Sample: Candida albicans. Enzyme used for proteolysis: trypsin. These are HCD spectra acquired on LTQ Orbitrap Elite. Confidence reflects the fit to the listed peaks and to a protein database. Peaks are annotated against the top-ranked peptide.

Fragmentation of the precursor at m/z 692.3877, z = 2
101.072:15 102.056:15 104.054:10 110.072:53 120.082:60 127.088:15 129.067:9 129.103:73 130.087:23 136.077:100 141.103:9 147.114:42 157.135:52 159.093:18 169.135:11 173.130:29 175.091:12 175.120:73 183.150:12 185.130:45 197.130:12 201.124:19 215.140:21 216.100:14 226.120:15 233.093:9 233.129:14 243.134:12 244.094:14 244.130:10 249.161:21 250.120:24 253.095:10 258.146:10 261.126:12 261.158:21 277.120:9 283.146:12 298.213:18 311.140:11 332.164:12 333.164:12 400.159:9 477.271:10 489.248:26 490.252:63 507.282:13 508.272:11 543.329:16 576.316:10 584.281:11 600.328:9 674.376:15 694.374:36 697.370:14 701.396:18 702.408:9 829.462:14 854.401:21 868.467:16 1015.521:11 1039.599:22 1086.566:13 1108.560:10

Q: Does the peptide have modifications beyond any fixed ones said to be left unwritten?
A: The answer is no.

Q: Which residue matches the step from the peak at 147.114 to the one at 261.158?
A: Gap: 114.044 | Match: asparagine (N) | Residue mass: 114.043

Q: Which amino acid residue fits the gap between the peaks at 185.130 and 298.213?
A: Subtraction gives 113.083, which matches the residue mass of leucine or isoleucine (L/I) (113.084).

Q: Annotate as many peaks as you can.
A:
102.056  Imm-E
110.072  Imm-H
120.082  Imm-F
129.103  y(1)-H2O
130.087  y(1)-NH3
147.114  y(1)
157.135  a(2)
185.130  b(2)
244.130  y(2)-NH3
261.158  y(2)
298.213  b(3)
508.272  y(8)++
600.328  y(10)++
868.467  y(7)
1015.521  y(8)
1086.566  y(9)

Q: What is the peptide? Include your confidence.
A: AIIAFHDLIENK
Certainty: confident, 99%

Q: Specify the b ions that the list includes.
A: b2 and b3.